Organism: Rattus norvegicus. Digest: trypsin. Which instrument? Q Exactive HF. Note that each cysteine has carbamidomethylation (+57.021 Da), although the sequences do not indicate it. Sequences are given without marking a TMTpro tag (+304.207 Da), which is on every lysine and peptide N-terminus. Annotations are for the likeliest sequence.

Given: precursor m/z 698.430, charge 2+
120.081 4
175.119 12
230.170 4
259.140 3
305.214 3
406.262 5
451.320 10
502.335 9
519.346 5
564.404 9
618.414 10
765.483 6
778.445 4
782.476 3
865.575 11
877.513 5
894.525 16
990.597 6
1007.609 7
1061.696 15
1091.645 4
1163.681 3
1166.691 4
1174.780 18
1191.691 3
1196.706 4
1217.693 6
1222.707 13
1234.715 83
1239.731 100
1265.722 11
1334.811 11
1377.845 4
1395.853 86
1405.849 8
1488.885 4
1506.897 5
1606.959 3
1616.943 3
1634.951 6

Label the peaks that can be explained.
| m/z | ion |
|---|---|
| 120.08 | immonium F |
| 175.12 | y1 |
| 259.14 | y2-NH3 |
| 305.21 | whole tag |
| 406.26 | b1 |
| 502.34 | y4 |
| 519.35 | b2 |
| 618.41 | b3 |
| 765.48 | b4 |
| 778.45 | y6 |
| 877.51 | y7 |
| 894.53 | b5 |
| 990.60 | y8 |
| 1007.61 | b6 |
| 1395.85 | precursor |

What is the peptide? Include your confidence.
TIVFELLTR
Confidence: high
Probable second peptide in the scan: AGKPVICATQMLESMIK/4 at m/z 698.15, with y1 451.32, y2 564.40, y4 782.48, b3 865.58, b5 1061.70, b6 1174.78, b7 1334.81, b8 1405.85, b9 1506.90, b10 1634.95